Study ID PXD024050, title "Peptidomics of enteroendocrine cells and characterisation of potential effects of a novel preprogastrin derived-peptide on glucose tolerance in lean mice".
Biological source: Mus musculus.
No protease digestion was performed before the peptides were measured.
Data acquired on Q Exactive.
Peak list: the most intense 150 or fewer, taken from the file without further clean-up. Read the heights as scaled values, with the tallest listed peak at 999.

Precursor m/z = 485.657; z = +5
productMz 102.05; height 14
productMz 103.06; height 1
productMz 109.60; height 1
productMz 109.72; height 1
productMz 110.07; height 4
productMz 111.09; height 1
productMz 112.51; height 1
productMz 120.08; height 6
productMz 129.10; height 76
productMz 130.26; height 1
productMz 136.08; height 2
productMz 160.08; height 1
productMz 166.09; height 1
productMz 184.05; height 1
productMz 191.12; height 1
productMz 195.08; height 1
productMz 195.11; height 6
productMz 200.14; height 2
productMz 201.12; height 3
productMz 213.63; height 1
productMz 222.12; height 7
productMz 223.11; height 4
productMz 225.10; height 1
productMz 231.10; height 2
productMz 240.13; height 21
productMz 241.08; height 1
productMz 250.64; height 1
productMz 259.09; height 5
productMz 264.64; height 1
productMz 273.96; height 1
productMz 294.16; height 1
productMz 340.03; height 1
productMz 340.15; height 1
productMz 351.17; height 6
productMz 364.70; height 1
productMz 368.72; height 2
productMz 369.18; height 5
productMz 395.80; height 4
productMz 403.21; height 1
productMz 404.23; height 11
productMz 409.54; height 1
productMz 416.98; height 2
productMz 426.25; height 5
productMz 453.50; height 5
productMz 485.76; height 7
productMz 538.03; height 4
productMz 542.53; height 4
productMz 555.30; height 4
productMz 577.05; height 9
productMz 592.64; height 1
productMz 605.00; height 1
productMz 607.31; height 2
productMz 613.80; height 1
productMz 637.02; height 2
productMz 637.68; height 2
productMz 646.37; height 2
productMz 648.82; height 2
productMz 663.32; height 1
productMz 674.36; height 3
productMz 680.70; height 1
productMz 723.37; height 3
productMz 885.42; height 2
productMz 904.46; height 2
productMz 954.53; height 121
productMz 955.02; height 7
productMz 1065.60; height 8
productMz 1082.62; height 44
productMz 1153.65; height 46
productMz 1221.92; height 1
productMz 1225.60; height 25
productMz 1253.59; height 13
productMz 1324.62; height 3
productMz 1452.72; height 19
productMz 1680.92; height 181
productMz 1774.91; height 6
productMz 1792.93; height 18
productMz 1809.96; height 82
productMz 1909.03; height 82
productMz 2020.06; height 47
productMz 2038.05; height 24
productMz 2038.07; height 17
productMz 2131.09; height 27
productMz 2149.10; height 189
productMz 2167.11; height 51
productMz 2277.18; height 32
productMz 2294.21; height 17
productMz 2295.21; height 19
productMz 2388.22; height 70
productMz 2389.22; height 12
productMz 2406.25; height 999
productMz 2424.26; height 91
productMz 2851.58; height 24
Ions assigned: y19-H2O (2149.10); y15 (1680.92); y9 (954.53); parent (2424.26); y16 (1809.96); y17 (1909.03); y19 (2167.11); y18-H2O (2020.06); y11 (1153.65); y10 (1082.62); y20-H2O (2277.18); b2-H2O (240.13); b12-H2O (1452.72); y16-NH3 (1792.93); y18 (2038.07); a1 (102.05); b10-H2O (1253.59); y8++ (404.23); y10-NH3 (1065.60); immonium F (120.08); y4 (426.25); int EE (259.09); b3-H2O (369.18); immonium H (110.07); b11-H2O (1324.62); int EE-CO (231.10); int AK (200.14); y7++ (368.72); y17+++ (637.02); int SH (225.10); int EE-H2O (241.08); y4++ (213.63); b11-NH3++ (663.32); a1 M+1 (103.06)
Best hit: EKEEVEFRSHAKFAGPRPRGP
Confidence in the match: strong
Mods: none; Elemental formula: C107H166N34O31; Monoisotopic mass: 2423.2458 Da; Backbone bonds with an ion: 11 of 20; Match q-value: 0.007; Order not fixed by the main ion series: E1-K2, F7-H10, G15-R17, P18-P21